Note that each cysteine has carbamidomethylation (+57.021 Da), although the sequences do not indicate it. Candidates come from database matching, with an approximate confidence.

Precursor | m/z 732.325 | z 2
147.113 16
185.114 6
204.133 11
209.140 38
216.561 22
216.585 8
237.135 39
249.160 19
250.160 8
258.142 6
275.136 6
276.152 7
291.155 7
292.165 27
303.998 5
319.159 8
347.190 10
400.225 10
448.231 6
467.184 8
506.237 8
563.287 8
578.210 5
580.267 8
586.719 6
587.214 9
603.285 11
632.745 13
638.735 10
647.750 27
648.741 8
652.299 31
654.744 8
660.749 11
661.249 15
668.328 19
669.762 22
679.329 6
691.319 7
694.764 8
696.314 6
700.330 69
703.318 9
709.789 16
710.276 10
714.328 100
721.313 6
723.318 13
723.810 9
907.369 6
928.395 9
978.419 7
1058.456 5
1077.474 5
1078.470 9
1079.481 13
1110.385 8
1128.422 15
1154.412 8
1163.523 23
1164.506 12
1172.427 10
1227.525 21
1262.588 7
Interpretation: HVDDLVM[Oxidation]QM[Oxidation]SEK
Confidence: strong
Modified residues: oxidation on M7 and oxidation on M9; Chemical formula: C59H98N16O23S2; Calculated mass: 1462.6432 Da; Backbone bonds with an ion: 6 of 11; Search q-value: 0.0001; From protein: Basement membrane-specific heparan sulfate proteoglycan core protein (LAMA1, F1MEG3); Residues: 1855-1866; Residues the ladder does not order: H1-V2, M7-S10
Peaks accounted for: 147.113 is y1, 209.140 is a2, 237.135 is b2, 258.142 is y2-H2O, 276.152 is y2, 467.184 is b4, 580.267 is b5, 679.329 is b6, 721.313 is y6-CH4SO, 723.318 is p-H2O++, 723.810 is p-NH3++, 1227.525 is y10, 1262.588 is y11-CH4SO

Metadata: Species: Bos taurus. Experimental condition: material: testes parenchyma. The sample was digested using trypsin. MS2 spectra: HCD, acquired on Q Exactive.